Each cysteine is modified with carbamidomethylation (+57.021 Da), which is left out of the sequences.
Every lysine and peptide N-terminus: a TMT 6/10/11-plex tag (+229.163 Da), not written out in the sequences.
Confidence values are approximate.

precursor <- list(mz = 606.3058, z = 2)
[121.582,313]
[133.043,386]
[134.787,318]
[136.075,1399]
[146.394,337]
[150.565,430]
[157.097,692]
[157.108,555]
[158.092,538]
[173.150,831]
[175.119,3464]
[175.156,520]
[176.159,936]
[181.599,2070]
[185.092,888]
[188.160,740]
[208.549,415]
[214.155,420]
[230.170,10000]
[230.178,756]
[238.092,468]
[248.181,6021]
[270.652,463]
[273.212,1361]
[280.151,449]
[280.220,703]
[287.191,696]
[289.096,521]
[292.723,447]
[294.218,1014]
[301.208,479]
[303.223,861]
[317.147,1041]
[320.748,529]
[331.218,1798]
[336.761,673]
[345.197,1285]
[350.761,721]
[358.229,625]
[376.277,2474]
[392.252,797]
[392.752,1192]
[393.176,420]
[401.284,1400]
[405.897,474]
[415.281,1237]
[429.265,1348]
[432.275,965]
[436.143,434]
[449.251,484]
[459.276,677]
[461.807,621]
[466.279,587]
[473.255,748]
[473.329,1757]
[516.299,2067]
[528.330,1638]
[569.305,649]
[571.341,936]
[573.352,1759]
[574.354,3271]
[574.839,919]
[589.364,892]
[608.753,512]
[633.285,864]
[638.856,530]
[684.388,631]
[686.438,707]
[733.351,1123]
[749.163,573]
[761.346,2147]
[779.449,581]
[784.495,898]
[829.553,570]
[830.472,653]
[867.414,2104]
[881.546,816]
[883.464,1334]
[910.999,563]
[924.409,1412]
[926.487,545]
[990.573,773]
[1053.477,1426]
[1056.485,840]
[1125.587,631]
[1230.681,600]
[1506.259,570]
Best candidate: DQCQYIR (90%)
Modifications: only the fixed ones; Matched intensity: 27%; Cleavages seen: 6 of 6; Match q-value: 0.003; Taxon: Rattus norvegicus; Measured neutral mass: 1210.597 Da
Fragment ions:
y1 175.119
y6 867.414
b1 345.197
b2 473.255
b3 633.285
b4 761.346
b5 924.409
y1-H2O 157.108
y1-NH3 158.092
a4 733.351
imm(C(cam)) 133.043
imm(Y) 136.075
cleaved tag 230.170

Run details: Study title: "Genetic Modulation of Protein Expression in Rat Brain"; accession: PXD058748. Biological source: Rattus norvegicus. Proteins were subjected to digestion with trypsin. Fragmentation by HCD; spectra measured on Orbitrap Fusion.